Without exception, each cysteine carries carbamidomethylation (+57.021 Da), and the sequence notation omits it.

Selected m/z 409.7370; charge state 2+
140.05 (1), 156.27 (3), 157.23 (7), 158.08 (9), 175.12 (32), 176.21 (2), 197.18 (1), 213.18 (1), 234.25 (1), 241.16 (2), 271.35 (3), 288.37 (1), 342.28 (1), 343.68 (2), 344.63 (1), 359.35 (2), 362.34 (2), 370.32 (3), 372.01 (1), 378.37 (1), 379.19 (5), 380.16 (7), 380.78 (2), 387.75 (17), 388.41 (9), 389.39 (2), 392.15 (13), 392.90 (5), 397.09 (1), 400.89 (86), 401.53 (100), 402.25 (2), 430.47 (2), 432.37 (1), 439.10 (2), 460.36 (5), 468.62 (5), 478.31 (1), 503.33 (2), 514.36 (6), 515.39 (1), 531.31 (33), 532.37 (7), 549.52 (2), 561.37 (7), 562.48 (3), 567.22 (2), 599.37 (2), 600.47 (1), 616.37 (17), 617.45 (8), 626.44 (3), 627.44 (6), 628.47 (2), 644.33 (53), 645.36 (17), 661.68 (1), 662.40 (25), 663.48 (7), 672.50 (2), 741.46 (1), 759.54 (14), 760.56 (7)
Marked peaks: 175.12 y1 +R | 359.35 y3 +AI | 561.37 y5 +MA | 662.40 y6 +T | 460.36 b4 | 531.31 b5 +A | 644.33 b6 +I | 157.23 y1-18 | 158.08 y1-17 | 514.36 b5-17 | 626.44 b6-18 | 627.44 b6-17 | 503.33 a5 | 616.37 a6 | 400.89 precursor-18^2 | 515.39 b5-17 iso1 | 532.37 b5 iso1 | 562.48 y5 iso1 | 628.47 b6-17 iso1 | 663.48 y6 iso1
ID: RTMAAIR [0.99]
Elemental formula: C33H63N13O9S
Calculated mass: 817.4592 Da
Mass error: +0.3 ppm
Explained intensity: 55%
Backbone bonds with an ion: 5 of 6
Order taken from the database: M3-A4

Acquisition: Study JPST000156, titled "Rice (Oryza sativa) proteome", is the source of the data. The sample comes from Oryza sativa. Experimental condition: material: undifferentiated cultured cells; extract: tryptic digest. The digest was prepared with trypsin. Acquisition was done on LTQ Orbitrap. The fragment scans are low resolution (about ±0.5 m/z).